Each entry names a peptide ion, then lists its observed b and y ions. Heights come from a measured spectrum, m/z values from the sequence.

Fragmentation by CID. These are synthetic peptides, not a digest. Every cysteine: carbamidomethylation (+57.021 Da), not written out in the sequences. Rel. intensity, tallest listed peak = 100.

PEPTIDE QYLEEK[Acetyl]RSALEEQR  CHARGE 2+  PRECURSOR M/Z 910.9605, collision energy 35
579.815 100 y9^2
644.336 56 y10^2
832.416 48 y7
303.178 47 y2
1518.743 46 b12
432.220 37 y3
1389.701 31 b11
833.404 17 b6
846.931 16 y13^2
765.400 14 y12^2
674.347 13 y5
745.384 13 y6
561.263 12 y4
1158.623 12 y9
989.505 11 b7
1646.802 11 b13
1260.658 10 b10
823.905 8 b13^2
405.213 4 b3
708.857 4 y11^2
1076.537 4 b8
1147.574 4 b9
534.256 3 b4
759.875 3 b12^2
988.517 3 y8
1287.665 3 y10
495.256 2 b7^2
663.298 2 b5
292.129 1 b2
695.354 1 b11^2

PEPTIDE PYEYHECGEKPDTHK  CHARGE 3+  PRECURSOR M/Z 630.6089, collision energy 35
753.304 100 b12^2
815.352 75 y13^2
872.357 58 b14^2
896.883 45 y14^2
750.830 38 y12^2
385.219 22 y3
600.769 22 y10^2
536.248 20 y9^2
597.299 20 y5
261.123 15 b2
669.299 15 y11^2
390.166 14 b3
647.264 12 b10^2
803.828 12 b13^2
819.331 12 b6
553.229 9 b4
583.216 9 b9^2
1165.426 9 b9
690.288 8 b5
725.394 5 y6
911.458 5 y8
284.172 3 y2
345.648 3 b5^2
363.201 3 y6^2
456.233 3 y8^2
490.184 3 b7^2
500.246 3 y4
695.790 3 b11^2
979.361 3 b7
410.169 2 b6^2
518.695 2 b8^2
854.437 2 y7
1071.489 2 y9

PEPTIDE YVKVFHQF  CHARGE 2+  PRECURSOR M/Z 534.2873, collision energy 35
451.748 100 b7^2
805.436 54 y6
403.221 51 y6^2
774.430 41 b6
677.341 29 y5
490.302 28 b4
578.272 21 y4
263.139 19 b2
294.145 19 y2
431.204 16 y3
452.756 12 y7^2
166.086 10 y1
902.488 9 b7
391.234 7 b3
637.371 7 b5
387.719 5 b6^2
245.655 2 b4^2
904.504 2 y7

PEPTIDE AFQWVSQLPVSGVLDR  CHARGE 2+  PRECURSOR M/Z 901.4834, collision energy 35
842.473 100 y8
960.494 59 b8
1170.648 50 y11
955.557 39 y9
632.319 21 b5
646.352 17 y6
847.410 13 b7
1083.616 12 y10
1269.716 11 y12
1156.615 9 b10
559.320 7 y5
1399.737 7 b13
1455.795 7 y13
533.251 6 b4
792.431 6 y14^2
403.230 5 y3
719.351 5 b6
1243.647 4 b11
347.171 3 b3
745.420 3 y7
1512.821 3 b14
502.298 2 y4
728.401 2 y13^2
1300.668 1 b12
1627.848 1 b15

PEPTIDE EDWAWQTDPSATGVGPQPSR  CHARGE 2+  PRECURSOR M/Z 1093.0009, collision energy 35
1153.596 100 y12
641.337 71 y6
1032.406 43 b8
1268.623 30 y13
1369.671 28 y14
797.426 27 y8
898.474 24 y9
1544.665 23 b14
1497.729 20 y15
584.315 14 y5
688.273 13 b5
842.408 13 y16^2
816.331 12 b6
917.379 11 b7
359.204 9 y3
969.511 9 y10
1388.575 8 b12
970.966 7 y18^2
1287.528 7 b11
1826.798 7 b17
740.405 6 y7
502.193 5 b4
1056.543 4 y11
1683.808 4 y16
485.259 3 y10^2
1028.480 3 y19^2
1216.491 3 b10
1601.687 3 b15
431.156 2 b3
634.815 2 y13^2
877.926 2 y17^2
1445.597 2 b13
1754.846 1 y17

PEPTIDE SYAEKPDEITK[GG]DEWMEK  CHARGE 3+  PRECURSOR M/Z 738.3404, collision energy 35
981.959 100 y15^2
590.769 38 y8^2
837.345 31 y6
1033.484 22 b9
817.872 21 y12^2
920.400 19 b8
647.311 18 y9^2
688.838 18 b11^2
881.919 18 y13^2
946.441 16 y14^2
722.318 13 y5
969.433 13 b15^2
593.275 12 y4
407.196 10 y3
903.913 10 b14^2
1079.483 10 y7
1180.530 10 y8
540.245 9 y7^2
711.832 9 y10^2
251.103 8 b2
451.182 6 b4
791.357 6 b7
810.873 5 b13^2
1134.531 5 b10
579.277 4 b5
676.330 4 b6
276.155 3 y2
322.140 3 b3
567.769 3 b10^2
396.182 2 b7^2
460.703 2 b8^2
769.346 2 y11^2
1634.737 1 y12

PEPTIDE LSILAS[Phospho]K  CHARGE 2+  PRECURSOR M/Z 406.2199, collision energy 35
611.316 100 y5
201.123 70 b2
498.329 62 b5
385.148 33 y3
314.207 25 b3
698.348 22 y6
427.292 21 b4
306.162 10 y5^2
147.113 6 y1
349.678 5 y6^2
665.327 2 b6

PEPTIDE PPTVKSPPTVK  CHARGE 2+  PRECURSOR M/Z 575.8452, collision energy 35
527.319 100 y10^2
628.366 33 y6
523.324 28 b5
541.334 27 y5
756.461 24 y7
1004.578 24 b10
502.792 22 b10^2
478.792 20 y9^2
956.578 15 y9
395.229 14 b4
855.530 11 y8
444.282 9 y4
610.356 9 b6
1053.630 9 y10
905.509 6 b9
246.181 5 y2
378.734 5 y7^2
296.160 4 b3
453.258 4 b9^2
195.113 3 b2
347.229 3 y3
428.269 3 y8^2

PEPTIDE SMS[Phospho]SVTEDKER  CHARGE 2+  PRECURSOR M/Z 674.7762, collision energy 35
963.474 100 y8
777.374 97 y6
565.740 88 y9^2
482.241 86 y8^2
432.257 78 y3
547.283 61 y4
631.260 57 y10^2
389.190 56 y6^2
876.442 21 y7
917.296 15 b8
386.078 12 b3
523.199 11 b9^2
473.110 10 b4
572.179 10 b5
219.080 9 b2
304.162 9 y2
587.720 9 b10^2
438.725 8 y7^2
1174.433 8 b10
1045.391 5 b9
1130.473 4 y9
338.667 2 y5^2
802.269 2 b7